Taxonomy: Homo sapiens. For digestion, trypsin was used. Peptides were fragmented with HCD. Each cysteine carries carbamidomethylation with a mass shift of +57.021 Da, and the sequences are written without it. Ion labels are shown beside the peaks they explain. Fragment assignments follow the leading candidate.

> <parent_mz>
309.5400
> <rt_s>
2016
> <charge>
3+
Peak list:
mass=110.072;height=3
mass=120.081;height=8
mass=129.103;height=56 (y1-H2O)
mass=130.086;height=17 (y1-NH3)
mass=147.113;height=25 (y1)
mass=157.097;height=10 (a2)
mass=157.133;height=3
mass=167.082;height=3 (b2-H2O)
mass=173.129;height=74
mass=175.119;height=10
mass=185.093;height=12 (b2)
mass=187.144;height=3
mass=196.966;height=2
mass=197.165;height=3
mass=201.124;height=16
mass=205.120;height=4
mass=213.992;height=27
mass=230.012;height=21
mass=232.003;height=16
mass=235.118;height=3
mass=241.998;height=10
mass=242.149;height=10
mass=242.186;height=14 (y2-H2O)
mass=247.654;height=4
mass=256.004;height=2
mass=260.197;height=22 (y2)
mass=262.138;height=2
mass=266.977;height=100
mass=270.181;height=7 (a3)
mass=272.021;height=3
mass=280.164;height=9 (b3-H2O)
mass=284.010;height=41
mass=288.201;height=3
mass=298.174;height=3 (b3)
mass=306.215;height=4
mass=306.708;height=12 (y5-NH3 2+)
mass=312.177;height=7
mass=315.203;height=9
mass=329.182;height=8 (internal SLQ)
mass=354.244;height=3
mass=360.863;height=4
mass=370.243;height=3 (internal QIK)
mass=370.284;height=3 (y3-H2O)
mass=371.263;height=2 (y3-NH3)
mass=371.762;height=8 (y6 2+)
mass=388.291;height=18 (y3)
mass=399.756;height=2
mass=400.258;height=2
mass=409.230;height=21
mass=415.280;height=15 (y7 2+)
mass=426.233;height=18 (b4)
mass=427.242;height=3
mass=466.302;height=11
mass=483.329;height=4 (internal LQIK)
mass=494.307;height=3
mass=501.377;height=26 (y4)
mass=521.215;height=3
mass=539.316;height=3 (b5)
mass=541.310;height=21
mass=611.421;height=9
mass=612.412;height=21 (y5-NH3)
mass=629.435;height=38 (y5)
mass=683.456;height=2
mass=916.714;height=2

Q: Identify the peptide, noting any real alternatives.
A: PSLQIKLK
Estimated confidence: 0.99

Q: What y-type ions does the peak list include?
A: y1, y2, y3, y4, y5, y6 and y7.

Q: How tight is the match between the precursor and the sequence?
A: Expected m/z 309.5393; deviation +2.3 ppm.